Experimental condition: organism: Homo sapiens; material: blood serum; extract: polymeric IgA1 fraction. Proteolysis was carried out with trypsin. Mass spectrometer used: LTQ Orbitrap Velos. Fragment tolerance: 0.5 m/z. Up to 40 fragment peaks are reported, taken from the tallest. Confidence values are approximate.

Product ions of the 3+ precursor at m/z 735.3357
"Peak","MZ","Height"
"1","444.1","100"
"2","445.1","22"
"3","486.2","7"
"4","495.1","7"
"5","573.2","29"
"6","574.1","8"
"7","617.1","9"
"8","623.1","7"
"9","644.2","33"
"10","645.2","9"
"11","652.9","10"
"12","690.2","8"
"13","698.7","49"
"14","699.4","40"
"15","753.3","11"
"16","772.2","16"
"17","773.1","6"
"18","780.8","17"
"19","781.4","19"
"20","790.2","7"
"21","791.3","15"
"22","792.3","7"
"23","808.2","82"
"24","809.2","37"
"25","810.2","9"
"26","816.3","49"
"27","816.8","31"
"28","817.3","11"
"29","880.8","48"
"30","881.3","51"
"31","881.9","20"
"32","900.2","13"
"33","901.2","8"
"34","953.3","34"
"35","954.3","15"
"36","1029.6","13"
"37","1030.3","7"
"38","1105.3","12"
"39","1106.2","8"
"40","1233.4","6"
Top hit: MYAEQGQPAEGAAQQAEPEAK
Match probability: 0.65
Next best: MYAEQGQPADAAAQQAEPEAK, 0.30
The fragments do not clearly separate these candidates.
Fragment matches (top candidate):
444.1	y4+
808.2	b7+
881.3	b17++
698.7	y14++
816.3	b16++
809.2	b7+ iso1
953.3	y9-H2O+
644.2	y6+
573.2	y5+
445.1	y4+ iso1
780.8	b15++
772.2	y7+
791.3	y16++ or b7-NH3+
1029.6	b20++
900.2	y8+
1105.3	b10+
652.9	b13++
617.1	b12++
645.2	y6+ iso1
574.1	y5+ iso1
901.2	y8+ iso1
1106.2	b10+ iso1
790.2	b7-H2O+
623.1	b5+
486.2	y9++
495.1	b4+
773.1	y7+ iso1
1233.4	b12+